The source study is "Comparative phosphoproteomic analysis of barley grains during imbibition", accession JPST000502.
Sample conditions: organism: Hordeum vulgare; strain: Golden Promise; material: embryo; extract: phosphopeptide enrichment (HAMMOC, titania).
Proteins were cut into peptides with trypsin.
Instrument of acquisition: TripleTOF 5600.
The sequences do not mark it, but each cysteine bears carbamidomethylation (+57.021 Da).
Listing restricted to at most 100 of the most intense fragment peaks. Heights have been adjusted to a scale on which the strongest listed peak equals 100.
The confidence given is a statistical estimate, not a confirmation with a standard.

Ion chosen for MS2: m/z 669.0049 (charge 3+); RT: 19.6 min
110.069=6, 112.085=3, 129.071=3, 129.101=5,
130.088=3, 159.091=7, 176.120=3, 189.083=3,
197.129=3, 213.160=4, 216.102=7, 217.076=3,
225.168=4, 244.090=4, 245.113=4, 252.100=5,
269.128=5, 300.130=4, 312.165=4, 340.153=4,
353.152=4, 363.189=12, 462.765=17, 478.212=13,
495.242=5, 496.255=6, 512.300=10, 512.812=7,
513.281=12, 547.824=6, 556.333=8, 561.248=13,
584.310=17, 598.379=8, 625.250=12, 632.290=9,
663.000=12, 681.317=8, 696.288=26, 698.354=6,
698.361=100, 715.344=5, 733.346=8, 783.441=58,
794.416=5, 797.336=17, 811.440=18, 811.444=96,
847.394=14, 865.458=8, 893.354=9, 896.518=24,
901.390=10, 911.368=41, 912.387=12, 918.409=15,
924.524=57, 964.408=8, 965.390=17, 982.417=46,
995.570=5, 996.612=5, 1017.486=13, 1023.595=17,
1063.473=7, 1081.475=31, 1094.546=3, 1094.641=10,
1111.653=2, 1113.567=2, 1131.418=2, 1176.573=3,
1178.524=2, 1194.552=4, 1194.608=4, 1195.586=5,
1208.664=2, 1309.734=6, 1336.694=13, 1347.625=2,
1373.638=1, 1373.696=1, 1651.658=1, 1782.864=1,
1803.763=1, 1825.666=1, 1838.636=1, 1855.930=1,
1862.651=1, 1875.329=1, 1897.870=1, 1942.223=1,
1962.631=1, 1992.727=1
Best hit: RIENANILVANTAM[+15.9949]DTDK
Match probability: 99%
Calculated mass: 2003.9946 Da
Share of listed intensity explained: 59%
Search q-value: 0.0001
Peak assignments: 363.189 -> y3; 478.212 -> y4; 625.250 -> y5; 696.288 -> y6; 797.336 -> y7; 911.368 -> y8; 982.417 -> y9; 1081.475 -> y10; 1194.552 -> y11; 513.281 -> b4; 584.310 -> b5; 698.361 -> b6; 811.440 -> b7; 924.524 -> b8; 462.765 -> b8^2; 1023.595 -> b9; 512.300 -> b9^2; 1094.641 -> b10; 547.824 -> b10^2; 1208.664 -> b11; 1309.734 -> b12; 129.101 -> y1-H2O; 130.088 -> y1-NH3; 245.113 -> y2-NH3; 561.248 -> y5-CH4SO; 632.290 -> y6-CH4SO; 893.354 -> y8-H2O; 964.408 -> y9-H2O; 965.390 -> y9-NH3; 1017.486 -> y10-CH4SO; 1063.473 -> y10-H2O; 1176.573 -> y11-H2O; 496.255 -> b4-NH3; 794.416 -> b7-NH3; 663.000 -> precursor-H2O^3; 213.160 -> int(LV); 300.130 -> int(NAN)